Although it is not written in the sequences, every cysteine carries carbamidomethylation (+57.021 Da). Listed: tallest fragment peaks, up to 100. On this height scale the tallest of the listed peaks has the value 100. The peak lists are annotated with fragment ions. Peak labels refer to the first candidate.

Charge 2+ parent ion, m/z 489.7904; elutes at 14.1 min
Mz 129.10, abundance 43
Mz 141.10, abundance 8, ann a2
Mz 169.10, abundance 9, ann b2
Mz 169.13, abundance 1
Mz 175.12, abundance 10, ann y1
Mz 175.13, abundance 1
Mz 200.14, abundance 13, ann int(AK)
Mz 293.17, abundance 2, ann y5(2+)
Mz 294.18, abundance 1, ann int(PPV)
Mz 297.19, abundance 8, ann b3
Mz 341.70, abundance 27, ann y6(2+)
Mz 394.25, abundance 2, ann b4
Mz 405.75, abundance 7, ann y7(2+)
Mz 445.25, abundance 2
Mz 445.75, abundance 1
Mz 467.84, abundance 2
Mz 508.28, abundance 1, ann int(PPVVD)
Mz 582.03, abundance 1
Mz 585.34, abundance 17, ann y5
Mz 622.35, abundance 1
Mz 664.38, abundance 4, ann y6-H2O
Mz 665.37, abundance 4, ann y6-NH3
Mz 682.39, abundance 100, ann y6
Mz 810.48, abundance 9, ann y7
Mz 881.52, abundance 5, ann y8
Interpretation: PAKPPVVDR [confident]
Mods: none | Chemical formula: C44H75N13O12 | Precursor mass error: +0.4 ppm | Explained intensity: 81% | Backbone bonds with an ion: 5 of 8 | Source protein: STAM-binding protein (STAMBP, O95630) | Taxon: Homo sapiens | Residues whose order the peaks leave open: P5-D8

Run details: The sample comes from Homo sapiens. Protease used: trypsin. Peptide fragmentation: HCD.